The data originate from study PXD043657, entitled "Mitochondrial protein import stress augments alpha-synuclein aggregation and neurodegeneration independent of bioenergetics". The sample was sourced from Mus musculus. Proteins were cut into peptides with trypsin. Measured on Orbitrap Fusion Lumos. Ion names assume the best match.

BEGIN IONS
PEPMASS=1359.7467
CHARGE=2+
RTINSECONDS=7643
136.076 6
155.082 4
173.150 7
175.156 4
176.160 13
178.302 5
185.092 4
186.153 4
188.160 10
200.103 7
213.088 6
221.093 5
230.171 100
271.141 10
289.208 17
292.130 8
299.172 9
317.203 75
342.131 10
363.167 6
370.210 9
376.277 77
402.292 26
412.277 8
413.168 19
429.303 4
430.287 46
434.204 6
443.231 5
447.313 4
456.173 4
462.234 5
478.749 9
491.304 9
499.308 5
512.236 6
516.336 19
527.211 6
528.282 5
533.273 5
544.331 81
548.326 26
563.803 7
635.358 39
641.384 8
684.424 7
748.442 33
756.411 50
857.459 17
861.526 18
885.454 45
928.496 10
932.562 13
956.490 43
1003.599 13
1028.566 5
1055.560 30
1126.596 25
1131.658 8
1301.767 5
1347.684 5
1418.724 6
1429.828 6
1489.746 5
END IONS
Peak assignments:
- y1, 376.277
- y2, 491.304
- y3, 548.326
- y4, 635.358
- y5, 748.442
- y6, 861.526
- y7, 932.562
- y8, 1003.599
- y9, 1131.658
- y11, 1301.767
- y13, 1429.828
- b1, 317.203
- b2, 430.287
- b3, 544.331
- b4, 641.384
- b5, 756.411
- b6, 885.454
- b7, 956.490
- b8, 1055.560
- b9, 1126.596
- b2-H2O, 412.277
- a1, 289.208
- a2, 402.292
- a3, 516.336
- a6, 857.459
- a7, 928.496
- internal PD-CO, 185.092
- internal QA, 200.103
- internal PD, 213.088
- internal YG, 221.093
- internal QAA, 271.141
- internal AYG, 292.130
- internal AVQ, 299.172
- internal PDE, 342.131
- internal AYGA, 363.167
- internal AAVQ, 370.210
- internal PDEA, 413.168
- internal NPDE, 456.173
- internal PDEAV, 512.236
- Y immonium, 136.076
- cleaved tag, 230.171
Possible sequences: {"[+229.1629]-SINPDEAVAYGAAVQAAILSGDK[+229.1629]": "99%"}
Mods: a TMT 6/10/11-plex tag on the N-terminus and a TMT 6/10/11-plex tag on K23; Chemical formula: C114[13C]8H198N28[15N]2O39; Theoretical neutral mass: 2717.4642 Da; Error: +5.4 ppm; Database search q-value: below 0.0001; From protein: Heat shock cognate 71 kDa protein (Hspa8, P63017); Location: 362-384; Species: Mus musculus; Observed mass: 2717.479 Da; Stretches of unproven order: G11-A12, A13-V14